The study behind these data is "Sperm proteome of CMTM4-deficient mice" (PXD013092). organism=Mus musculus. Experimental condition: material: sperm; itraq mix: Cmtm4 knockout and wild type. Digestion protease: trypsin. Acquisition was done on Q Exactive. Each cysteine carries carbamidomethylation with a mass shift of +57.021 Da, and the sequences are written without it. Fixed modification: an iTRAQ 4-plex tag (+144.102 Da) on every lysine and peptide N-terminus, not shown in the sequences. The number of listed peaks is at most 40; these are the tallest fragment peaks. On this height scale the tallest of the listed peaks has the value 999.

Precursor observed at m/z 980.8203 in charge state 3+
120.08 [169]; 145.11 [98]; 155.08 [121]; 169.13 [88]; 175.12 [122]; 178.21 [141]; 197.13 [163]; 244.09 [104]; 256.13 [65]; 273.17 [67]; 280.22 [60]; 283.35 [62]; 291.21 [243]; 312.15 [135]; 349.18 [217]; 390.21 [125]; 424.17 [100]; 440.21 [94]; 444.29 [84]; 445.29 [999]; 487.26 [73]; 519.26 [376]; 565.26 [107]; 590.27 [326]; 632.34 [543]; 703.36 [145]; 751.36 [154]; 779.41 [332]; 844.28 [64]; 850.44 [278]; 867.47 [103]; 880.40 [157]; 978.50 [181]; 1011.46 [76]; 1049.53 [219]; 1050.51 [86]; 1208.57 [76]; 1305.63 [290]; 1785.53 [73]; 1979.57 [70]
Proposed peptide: TSGELFAQAPVDQFPGTAVESVTDSSR
Match confidence: 99%
Error: +4.1 ppm | Cleavages seen: 15 of 26 | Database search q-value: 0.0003 | Observed mass: 2939.439 Da | Order not shown by the fragments: T1-G3, P10-F14, G16-T17, A18-V19, S21-V22, T23-D24
Peak identities:
b(5)	632.34
b(4)	519.26
b(6)	779.41
y(13)	1305.63
b(7)	850.44
b(9)	1049.53
y(3)	349.18
b(8)	978.50
imm(F)	120.08
internal PV	197.13
y(8)	880.40
y(7)	751.36
internal PVD	312.15
b(3)	390.21
y(1)	175.12
internal PG	155.08
y(5)	565.26
internal DQ	244.09
cleaved tag	145.11
internal PVDQ	440.21
internal PV-CO	169.13
y(10)	1050.51
y(12)	1208.57
internal PGT	256.13